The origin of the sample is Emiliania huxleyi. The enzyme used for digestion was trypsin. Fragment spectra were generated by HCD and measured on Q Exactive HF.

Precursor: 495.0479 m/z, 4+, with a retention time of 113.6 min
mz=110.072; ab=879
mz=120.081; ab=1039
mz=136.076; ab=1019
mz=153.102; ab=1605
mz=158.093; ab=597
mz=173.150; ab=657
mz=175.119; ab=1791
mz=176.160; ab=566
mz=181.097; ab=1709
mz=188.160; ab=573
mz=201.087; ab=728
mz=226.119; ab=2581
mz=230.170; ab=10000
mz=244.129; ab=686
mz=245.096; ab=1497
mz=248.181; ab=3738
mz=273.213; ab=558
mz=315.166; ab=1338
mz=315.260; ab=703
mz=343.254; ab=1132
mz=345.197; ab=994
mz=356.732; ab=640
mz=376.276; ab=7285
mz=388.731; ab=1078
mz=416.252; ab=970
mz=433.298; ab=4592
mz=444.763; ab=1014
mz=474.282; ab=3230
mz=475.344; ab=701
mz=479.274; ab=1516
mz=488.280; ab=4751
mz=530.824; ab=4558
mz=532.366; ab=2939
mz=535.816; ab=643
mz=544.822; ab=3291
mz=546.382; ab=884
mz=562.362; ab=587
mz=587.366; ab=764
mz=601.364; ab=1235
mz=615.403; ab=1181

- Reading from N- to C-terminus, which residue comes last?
  K (lysine).

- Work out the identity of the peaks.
  376.276: y1+ +K[TMT6plex]; 475.344: y2+ +V; 532.366: y3+ +G; 388.731: y5++ +PM[Oxidation]; 345.197: b1+ +[TMT6plex]-D; 416.252: b3++ +K[TMT6plex]E; 444.763: b4++ +G; 488.280: b5++ +S; 544.822: b6++ +L; 601.364: b7++ +L; 615.403: y4-CH4SO+; 356.732: y5-CH4SO++; 479.274: b5-H2O++; 535.816: b6-H2O++; 230.170: cleaved tag

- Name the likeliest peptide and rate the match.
  [TMT6plex]-DK[TMT6plex]EGSLLPM[Oxidation]GVK[TMT6plex]
Chance of being right: 0.99

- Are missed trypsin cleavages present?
  1 missed, following K2.

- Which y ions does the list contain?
  y1, y2, y3 and y5.

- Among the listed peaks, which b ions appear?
  b1, b3, b4, b5, b6 and b7.

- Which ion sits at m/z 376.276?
  Assignment for m/z 376.276: y1+, i.e. the last residue (K), charge 1+.